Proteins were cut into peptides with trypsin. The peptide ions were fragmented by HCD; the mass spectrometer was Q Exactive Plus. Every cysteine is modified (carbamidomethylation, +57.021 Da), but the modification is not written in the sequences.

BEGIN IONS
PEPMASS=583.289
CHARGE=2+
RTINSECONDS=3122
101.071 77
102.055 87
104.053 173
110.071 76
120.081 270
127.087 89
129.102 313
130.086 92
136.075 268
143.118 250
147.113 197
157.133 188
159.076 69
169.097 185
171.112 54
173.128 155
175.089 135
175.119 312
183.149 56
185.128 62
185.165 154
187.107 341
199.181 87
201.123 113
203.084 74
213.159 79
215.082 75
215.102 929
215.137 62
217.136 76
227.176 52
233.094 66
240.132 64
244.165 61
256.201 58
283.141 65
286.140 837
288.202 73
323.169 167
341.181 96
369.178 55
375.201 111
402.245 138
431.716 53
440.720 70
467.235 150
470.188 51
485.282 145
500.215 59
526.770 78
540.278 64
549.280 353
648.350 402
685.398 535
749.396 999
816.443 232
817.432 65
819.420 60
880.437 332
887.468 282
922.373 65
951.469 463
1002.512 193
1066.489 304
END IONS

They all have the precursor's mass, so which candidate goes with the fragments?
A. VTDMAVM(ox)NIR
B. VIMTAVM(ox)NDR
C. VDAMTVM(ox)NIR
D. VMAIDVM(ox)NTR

Best fit: C
In terms of matched b and y ions, the counts are 7 for A, 3 for B, 13 for C and 2 for D.

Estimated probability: 99%
Peak annotations:
y6 749.40
b2 215.10
b3 286.14
y6-CH4SO 685.40
y8 951.47
y5 648.35
y4 549.28
a2 187.11
y7 880.44
y1 175.12
y9 1066.49
y7-CH4SO 816.44
M immonium 104.05
internal-TV-CO 173.13
y8-H2O++ 467.24
y4-CH4SO 485.28
y3 402.25
internal-AM-CO 175.09
internal-TV 201.12
y6++ 375.20
internal-MT-H2O 215.08
internal-AM 203.08
y2 288.20
y7++ 440.72
internal-MT 233.09
b5-H2O 500.22
y7-H2O++ 431.72